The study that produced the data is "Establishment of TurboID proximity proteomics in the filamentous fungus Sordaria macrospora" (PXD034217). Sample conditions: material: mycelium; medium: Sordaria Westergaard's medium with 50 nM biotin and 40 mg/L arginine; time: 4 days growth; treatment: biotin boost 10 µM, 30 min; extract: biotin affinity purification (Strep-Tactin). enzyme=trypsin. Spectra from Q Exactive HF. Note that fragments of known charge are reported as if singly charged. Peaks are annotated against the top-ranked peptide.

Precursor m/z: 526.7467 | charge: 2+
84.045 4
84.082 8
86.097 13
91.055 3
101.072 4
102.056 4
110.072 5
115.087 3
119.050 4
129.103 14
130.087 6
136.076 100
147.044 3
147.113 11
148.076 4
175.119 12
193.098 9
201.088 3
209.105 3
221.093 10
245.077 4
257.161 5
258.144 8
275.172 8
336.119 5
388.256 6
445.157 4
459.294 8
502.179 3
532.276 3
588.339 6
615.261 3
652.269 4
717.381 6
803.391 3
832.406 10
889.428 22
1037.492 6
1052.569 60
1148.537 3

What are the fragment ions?
y1 at 147.113, y2 at 275.172, y3 at 388.256, y4 at 459.294, y5 at 588.339, y6 at 717.381, y7 at 832.406, y8 at 889.428, b2 at 221.093, b3 at 336.119, y1-H2O at 129.103, y1-NH3 at 130.087, y2-H2O at 257.161, y2-NH3 at 258.144, a2 at 193.098, internal EA at 201.088, internal DE at 245.077, internal DEEA at 445.157, immonium E-H2O at 84.045, immonium K-NH3 at 84.082, immonium L/I at 86.097, immonium Q at 101.072, immonium E at 102.056, immonium Y at 136.076

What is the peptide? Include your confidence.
{"YGDEEALQK": 0.99}